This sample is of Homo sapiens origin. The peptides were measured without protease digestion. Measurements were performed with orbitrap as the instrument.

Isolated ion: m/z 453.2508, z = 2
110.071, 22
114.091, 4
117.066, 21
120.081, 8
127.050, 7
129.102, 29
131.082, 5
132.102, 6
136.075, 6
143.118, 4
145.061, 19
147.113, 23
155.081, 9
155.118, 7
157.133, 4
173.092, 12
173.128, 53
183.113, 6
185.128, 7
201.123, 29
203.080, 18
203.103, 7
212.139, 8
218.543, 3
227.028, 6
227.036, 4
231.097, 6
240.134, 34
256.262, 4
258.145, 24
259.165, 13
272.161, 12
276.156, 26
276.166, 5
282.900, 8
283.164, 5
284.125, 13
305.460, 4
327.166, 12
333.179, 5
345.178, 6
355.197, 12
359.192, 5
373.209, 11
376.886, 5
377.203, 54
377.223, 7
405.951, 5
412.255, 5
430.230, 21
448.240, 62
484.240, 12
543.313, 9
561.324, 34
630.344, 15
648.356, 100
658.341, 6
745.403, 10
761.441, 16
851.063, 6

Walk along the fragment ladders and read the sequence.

The precursor, m/z 453.2508 with charge state 2+, has neutral mass 904.487 Da.

The y series is read from the C-terminus and starts from water plus a proton (19.018):
y1 147.113: +128.095 = K
y2 276.156: +129.043 = E
y3 377.203: +101.047 = T
y4 448.240: +71.037 = A
y5 561.324: +113.084 = L/I
y6 648.356: +87.032 = S
y7 761.441: +113.085 = L/I
Delta mass, final y ion to intact peptide (MH+): 144.05 = perhaps G + S (order unknown)

b series, N-terminal end first, starting from the mass of a proton (1.007):
b2 145.061: +144.054 = perhaps G + S (order unknown)
b3 258.145: +113.084 = L/I
b4 345.178: +87.033 = S
b? 630.344: +285.166 = perhaps V + W (order unknown)
Final b -> MH+ less water: 257.14 = perhaps E + K, or R + T (order unknown)

Putting the steps together: {144.054}LSLATEK. This is not a full sequence. Each L may be isoleucine.

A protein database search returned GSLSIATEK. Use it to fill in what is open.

- GS: calculated 144.053, observed 144.054
Calculated mass 904.487 Da; observed 904.487 Da.

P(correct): 99%
Matched peaks:
ion	m/z
a2	117.066
b2-H2O	127.050
y1-H2O	129.102
b2	145.061
y1	147.113
int(AT-H2O)	155.081
int(IA-CO)	157.133
int(AT)	173.092
int(SL-CO)	173.128
int(SL-H2O)	183.113
int(IA)	185.128
int(SL)	201.123
int(TE-CO)	203.103
int(TE)	231.097
b3-H2O	240.134
b3	258.145
y5-H2O++	272.161
y2	276.156
b4-H2O	327.166
b4	345.178
y3-H2O	359.192
int(SIAT)	373.209
y3	377.203
y4-H2O	430.230
y4	448.240
y5-H2O	543.313
y5	561.324
b7	630.344
y6	648.356
y7	761.441